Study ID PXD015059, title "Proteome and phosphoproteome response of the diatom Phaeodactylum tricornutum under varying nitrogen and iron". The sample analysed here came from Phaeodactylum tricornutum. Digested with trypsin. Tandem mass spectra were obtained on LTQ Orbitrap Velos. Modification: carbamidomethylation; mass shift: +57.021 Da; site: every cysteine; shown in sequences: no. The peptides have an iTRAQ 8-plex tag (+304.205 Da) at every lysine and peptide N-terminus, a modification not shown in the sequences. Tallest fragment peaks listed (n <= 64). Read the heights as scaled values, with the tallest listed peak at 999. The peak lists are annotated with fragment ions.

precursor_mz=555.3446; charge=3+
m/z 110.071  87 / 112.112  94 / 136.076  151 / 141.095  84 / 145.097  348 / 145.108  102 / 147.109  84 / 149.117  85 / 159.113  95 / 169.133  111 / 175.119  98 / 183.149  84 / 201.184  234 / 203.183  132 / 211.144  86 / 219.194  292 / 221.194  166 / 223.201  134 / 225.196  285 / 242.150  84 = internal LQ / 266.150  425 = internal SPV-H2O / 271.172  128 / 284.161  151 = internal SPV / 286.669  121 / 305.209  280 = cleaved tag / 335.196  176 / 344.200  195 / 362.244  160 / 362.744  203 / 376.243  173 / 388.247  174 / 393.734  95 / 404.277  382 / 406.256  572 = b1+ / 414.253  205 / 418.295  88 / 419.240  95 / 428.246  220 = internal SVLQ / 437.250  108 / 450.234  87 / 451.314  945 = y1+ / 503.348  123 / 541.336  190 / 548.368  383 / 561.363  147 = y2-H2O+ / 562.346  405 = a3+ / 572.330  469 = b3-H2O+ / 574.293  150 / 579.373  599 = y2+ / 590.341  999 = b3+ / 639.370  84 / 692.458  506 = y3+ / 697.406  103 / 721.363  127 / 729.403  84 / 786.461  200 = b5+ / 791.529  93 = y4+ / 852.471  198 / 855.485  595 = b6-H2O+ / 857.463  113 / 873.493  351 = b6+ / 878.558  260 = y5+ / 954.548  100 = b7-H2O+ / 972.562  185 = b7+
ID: TPSPVSVLQK - confident, 99%
Elemental formula: C61[13C]14H130N18[15N]2O21 | Explained intensity: 53% | Backbone bonds with an ion: 7 of 9 | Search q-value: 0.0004 | Protein match: Uncharacterized protein (PTTT1_LOCUS6807, A0A8J9WZI5) | Protein's organism: Phaeodactylum tricornutum | Neutral mass: 1663.012 Da